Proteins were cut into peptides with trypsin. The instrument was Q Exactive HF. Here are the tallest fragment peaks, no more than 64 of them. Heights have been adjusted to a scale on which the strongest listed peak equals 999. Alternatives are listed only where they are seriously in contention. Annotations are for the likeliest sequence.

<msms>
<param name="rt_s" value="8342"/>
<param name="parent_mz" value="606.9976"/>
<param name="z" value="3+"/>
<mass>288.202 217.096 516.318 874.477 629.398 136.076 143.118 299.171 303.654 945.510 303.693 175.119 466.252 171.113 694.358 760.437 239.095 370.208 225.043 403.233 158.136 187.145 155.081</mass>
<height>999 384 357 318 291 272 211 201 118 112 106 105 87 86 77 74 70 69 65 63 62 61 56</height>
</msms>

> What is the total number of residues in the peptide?
16 amino acid residues.

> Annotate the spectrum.
136.08,immonium Y
143.12,a2
171.11,b2
175.12,y1
288.20,y2
299.17,b3
370.21,b4
403.23,y3
516.32,y4
629.40,y5
760.44,y6
874.48,b8
945.51,b9

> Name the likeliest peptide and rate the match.
AVQAVYELANMIIDLR
Match probability: 0.99

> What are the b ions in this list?
b2, b3, b4, b8 and b9.

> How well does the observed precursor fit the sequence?
m/z (calc) = 606.9976; error = 0.0 ppm.

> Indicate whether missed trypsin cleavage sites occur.
Zero.